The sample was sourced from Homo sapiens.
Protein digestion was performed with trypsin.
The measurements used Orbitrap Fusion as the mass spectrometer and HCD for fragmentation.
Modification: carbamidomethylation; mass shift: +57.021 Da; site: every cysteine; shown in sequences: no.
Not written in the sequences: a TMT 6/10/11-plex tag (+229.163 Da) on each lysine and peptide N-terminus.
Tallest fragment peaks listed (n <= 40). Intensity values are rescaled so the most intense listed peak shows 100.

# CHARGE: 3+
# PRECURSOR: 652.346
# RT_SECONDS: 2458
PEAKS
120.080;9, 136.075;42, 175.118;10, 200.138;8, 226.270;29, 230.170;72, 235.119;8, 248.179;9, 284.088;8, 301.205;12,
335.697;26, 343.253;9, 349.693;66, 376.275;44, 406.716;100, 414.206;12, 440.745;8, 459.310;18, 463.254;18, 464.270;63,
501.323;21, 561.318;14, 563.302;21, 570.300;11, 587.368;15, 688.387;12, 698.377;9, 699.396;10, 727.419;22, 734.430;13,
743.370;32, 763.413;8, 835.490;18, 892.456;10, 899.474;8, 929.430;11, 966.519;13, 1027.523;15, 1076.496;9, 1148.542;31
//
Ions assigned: {"y1": 376.275, "y5": 899.474, "b1": 301.205, "b2": 464.270, "b3": 561.318, "b4": 698.377, "b4++": 349.693, "b5++": 406.716, "b6++": 463.254, "y2-CH4SO": 459.310, "y3-CH4SO": 587.368, "y4-CH4SO": 734.430, "y6-CH4SO": 966.519, "y7-H2O++": 563.302, "b8-H2O++": 570.300, "internal PH": 235.119, "immonium F": 120.080, "immonium Y": 136.075, "tag ion": 230.170}
Ranking:
* AYPHNLMTFQM[+15.9949]K | 0.95
* AYPHNLM[+15.9949]TFQMK | 0.05
Modifications: oxidation on M11
Theoretical neutral mass: 1954.0211 Da
Share of listed intensity explained: 64%
Cleavages seen: 8 of 11
Species: Homo sapiens